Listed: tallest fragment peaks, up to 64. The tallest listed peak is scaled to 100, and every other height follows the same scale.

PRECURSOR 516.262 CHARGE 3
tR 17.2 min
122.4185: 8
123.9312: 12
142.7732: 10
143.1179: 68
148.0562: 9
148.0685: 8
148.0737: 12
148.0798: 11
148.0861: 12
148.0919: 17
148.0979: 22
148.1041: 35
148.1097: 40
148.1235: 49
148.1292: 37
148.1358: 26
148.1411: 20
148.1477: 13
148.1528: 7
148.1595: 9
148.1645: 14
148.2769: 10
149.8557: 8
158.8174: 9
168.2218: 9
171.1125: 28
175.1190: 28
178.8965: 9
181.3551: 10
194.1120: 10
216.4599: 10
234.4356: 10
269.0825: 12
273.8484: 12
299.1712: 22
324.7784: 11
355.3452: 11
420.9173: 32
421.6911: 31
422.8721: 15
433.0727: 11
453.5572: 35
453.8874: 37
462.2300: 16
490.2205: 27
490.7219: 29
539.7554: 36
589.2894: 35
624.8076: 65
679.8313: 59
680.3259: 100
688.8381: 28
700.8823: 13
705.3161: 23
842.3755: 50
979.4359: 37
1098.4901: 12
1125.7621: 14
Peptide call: AVQAVVHHNETADR, 0.99
Formula: C64H103N23O22
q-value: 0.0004
Protein match: 3-hydroxy-5-phosphonooxypentane-2,4-dione thiolase (lsrF, Q8XAZ1)
Residues: 268-281
Species: Escherichia coli
Precursor neutral mass: 1545.764 Da
Identified fragments: a2 (143.12); b2 (171.11); y1 (175.12); b3 (299.17); y7++ (421.69); y4 (462.23); y8++ (490.22); y8++ iso1 (490.72); y9++ (539.76); y10++ (589.29); y11++ (624.81); y12-H2O++ (679.83); y12-NH3++ (680.33); y12++ (688.84); y6 (705.32); y7 (842.38); y8 (979.44)

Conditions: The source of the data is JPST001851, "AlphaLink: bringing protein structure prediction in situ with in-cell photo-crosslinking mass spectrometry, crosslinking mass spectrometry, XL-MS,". The sample under study is from Escherichia coli. Recorded for this sample: run type: fraction series; strain: K12; material: cells; treatment: photo-leucine labelling and in-cell UV crosslinking; dose: 0.75 mM photo-leucine; time: 22 h growth; medium: M9 minimal medium with 0.2% glucose; extract: membrane fraction, crosslinked peptides enriched by SCX and SEC; fraction: SCX20_SEC10. Digestion enzyme: trypsin. The instrument used was Orbitrap Fusion Lumos.